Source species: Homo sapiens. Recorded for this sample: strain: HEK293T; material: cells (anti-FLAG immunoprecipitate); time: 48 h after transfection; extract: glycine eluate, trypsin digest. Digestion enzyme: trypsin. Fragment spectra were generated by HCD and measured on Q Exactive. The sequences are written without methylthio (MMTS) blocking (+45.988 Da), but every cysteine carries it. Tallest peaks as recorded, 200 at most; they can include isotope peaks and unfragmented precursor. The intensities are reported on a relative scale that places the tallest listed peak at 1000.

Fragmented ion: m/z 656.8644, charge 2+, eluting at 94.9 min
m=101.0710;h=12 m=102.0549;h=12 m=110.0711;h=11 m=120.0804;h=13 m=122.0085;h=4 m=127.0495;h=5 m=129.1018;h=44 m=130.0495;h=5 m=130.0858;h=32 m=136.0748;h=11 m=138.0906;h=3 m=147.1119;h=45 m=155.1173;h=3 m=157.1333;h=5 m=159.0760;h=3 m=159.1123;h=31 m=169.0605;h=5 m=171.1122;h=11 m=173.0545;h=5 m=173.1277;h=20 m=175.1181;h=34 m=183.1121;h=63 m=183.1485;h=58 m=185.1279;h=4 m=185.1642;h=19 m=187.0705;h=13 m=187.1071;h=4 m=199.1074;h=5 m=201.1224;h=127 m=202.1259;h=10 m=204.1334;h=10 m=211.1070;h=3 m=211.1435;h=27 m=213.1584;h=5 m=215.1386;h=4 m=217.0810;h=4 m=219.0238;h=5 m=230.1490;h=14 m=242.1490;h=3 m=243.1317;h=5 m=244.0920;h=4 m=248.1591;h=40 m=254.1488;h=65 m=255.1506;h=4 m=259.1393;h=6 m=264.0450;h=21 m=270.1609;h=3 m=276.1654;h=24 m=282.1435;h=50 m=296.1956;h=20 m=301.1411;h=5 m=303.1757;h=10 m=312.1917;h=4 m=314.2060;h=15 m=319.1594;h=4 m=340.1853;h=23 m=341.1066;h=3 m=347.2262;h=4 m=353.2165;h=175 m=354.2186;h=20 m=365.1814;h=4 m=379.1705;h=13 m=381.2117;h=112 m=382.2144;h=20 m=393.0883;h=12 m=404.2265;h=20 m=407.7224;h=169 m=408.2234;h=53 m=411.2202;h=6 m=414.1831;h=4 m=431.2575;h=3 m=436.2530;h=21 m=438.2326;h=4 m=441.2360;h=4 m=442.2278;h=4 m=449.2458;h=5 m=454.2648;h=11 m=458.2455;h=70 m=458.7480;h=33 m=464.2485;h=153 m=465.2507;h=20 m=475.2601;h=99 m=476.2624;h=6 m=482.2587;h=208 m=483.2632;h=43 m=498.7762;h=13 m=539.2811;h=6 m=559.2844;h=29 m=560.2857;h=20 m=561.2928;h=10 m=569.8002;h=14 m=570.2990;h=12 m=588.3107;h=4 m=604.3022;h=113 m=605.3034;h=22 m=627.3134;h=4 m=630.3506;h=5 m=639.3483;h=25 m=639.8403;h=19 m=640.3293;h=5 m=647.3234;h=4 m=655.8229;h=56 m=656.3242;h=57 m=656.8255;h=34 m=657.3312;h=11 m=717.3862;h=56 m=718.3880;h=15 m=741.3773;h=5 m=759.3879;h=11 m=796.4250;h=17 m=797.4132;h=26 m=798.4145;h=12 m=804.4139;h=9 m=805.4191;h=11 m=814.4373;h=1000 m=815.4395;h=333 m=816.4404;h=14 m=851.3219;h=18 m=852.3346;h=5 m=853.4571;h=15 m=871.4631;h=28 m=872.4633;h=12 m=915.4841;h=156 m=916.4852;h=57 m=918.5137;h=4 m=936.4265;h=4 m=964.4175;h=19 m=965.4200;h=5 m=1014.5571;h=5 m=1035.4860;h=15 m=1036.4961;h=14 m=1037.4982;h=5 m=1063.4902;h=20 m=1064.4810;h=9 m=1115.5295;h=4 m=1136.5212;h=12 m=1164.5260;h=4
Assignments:
m/z 175.1181: y1 +R
m/z 276.1654: y2 +T
m/z 404.2265: y3 +Q
m/z 475.2601: y4 +A
m/z 604.3022: y5 +E
m/z 717.3862: y6 +I
m/z 814.4373: y7 +P
m/z 407.7224: y7 2+
m/z 915.4841: y8 +T
m/z 458.2455: y8 2+
m/z 1014.5571: y9 +V
m/z 259.1393: y2-NH3
m/z 796.4250: y7-H2O
m/z 797.4132: y7-NH3
m/z 449.2458: y8-H2O 2+
m/z 498.7762: y9-H2O 2+
m/z 169.0605: b2-NH3
m/z 282.1435: b3-NH3
m/z 381.2117: b4-NH3
m/z 482.2587: b5-NH3
m/z 101.0710: a1
m/z 171.1122: int GI
m/z 173.1277: int VT-CO
m/z 183.1121: int VT-H2O
m/z 183.1485: int PI-CO
m/z 185.1642: int IV-CO
m/z 199.1074: int TP
m/z 201.1224: int VT
m/z 211.1435: int PI
m/z 213.1584: int IV
m/z 215.1386: int IE-CO
m/z 243.1317: int IE
m/z 296.1956: int IVT-H2O
m/z 312.1917: int TPI
m/z 314.2060: int IVT
m/z 340.1853: int PIE
m/z 411.2202: int PIEA
m/z 442.2278: int IEAQ
m/z 539.2811: int PIEAQ
m/z 640.3293: int PIEAQT
m/z 102.0549: imm. E
m/z 202.1259: int VT isotope
m/z 382.2144: b4-NH3 isotope
m/z 408.2234: y7 2+ isotope
m/z 458.7480: y8 2+ isotope
m/z 476.2624: y4 isotope
m/z 483.2632: b5-NH3 isotope
m/z 605.3034: y5 isotope
m/z 718.3880: y6 isotope
m/z 798.4145: y7-NH3 isotope
m/z 815.4395: y7 isotope
m/z 816.4404: y7 2nd isotope
m/z 916.4852: y8 isotope
Sequence: QGIVTPIEAQTR
Match confidence: secure
Close rivals: n/a
Mods: none | Chemical formula: C56H97N17O19 | Mass error: -0.3 ppm | Explained intensity: 70% | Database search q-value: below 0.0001 | Protein match: RNA-binding protein 10 (RBM10, P98175) | Protein positions: 882-893 | Observed mass: 1311.714 Da | Residues whose order the peaks leave open: Q1-I3